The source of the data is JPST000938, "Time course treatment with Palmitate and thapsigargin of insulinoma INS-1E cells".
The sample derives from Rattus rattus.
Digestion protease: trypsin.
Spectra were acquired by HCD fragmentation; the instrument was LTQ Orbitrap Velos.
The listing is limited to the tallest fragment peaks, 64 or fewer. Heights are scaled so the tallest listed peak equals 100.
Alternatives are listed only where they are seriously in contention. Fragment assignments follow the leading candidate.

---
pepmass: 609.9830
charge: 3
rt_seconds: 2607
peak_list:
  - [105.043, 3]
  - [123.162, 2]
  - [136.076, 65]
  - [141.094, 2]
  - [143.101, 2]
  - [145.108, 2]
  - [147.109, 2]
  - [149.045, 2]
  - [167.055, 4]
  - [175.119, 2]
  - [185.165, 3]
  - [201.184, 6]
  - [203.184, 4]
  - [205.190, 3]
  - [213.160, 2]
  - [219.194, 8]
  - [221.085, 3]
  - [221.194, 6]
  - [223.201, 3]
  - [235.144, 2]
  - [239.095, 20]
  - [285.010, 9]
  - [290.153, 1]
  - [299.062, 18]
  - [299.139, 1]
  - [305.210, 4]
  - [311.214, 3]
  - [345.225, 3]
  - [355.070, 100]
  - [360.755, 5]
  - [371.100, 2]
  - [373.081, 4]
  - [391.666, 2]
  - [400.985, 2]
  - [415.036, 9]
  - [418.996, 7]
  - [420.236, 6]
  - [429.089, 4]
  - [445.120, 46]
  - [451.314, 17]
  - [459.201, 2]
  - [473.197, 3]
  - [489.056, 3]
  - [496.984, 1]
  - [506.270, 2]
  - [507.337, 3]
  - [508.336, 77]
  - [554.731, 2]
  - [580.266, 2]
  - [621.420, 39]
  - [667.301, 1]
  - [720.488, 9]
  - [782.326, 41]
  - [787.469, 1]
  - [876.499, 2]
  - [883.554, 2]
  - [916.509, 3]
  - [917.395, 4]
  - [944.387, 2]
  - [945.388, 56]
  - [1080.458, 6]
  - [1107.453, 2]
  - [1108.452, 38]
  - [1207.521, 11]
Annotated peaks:
451.31 y1 +K[+304.2054]
508.34 y2 +G
621.42 y3 +L
311.21 y3++
720.49 y4 +V
883.55 y5 +Y
420.24 b1 +[+304.2054]-D
580.27 b2 +C[+57.0215]
667.30 b3 +S
782.33 b4 +D
945.39 b5 +Y
1108.45 b6 +Y
1207.52 b7 +V
917.40 a5
1080.46 a6
185.17 internal VL-CO
213.16 internal VL
136.08 imm(Y)
305.21 intact tag
Best hit: [+304.2054]-DC[+57.0215]SDYYVLGK[+304.2054] (confidence 0.99)
Calculated mass: 1826.9334 Da
Explained intensity: 55%
Backbone bonds with an ion: 9 of 9
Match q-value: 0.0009